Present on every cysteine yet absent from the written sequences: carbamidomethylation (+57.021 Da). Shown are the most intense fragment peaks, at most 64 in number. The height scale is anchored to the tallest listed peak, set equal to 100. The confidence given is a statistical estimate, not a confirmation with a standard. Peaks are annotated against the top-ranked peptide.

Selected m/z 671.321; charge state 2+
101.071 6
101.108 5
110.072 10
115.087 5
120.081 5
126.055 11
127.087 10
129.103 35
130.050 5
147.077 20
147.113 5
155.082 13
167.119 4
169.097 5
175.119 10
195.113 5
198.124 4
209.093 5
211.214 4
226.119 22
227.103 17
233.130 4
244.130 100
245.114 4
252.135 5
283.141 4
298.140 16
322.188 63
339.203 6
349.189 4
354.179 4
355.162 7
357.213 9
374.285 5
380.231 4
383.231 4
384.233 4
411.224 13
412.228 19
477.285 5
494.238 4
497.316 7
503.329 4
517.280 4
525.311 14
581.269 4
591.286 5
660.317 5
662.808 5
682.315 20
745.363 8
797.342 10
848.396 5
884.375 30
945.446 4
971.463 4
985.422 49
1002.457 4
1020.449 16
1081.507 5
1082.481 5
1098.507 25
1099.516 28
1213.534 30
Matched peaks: y1 = 175.119, y2 = 322.188, y4 = 494.238, y5 = 581.269, y6 = 682.315, y7 = 797.342, y8 = 884.375, y9 = 985.422, y10 = 1098.507, y11 = 1213.534, b2 = 244.130, b3 = 357.213, b6 = 660.317, b8 = 848.396, b10 = 1020.449, b2-H2O = 226.119, b2-NH3 = 227.103, b3-H2O = 339.203, a1 = 101.108, parent-NH3^2+ = 662.808, imm F = 120.081, y10 iso1 = 1099.516
Peptide: KDITSDTSGDFR - 99%
Elemental formula: C55H88N16O23
Bond coverage: 10 of 11
Species: Homo sapiens
Precursor neutral mass: 1340.627 Da

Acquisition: Sample species: Homo sapiens. The sample: material: stimulated saliva; extract: LysC and trypsin digest; method: nano-LC C18 reversed phase, Q Exactive HF, top12 DDA HCD. Spectra were acquired by HCD fragmentation.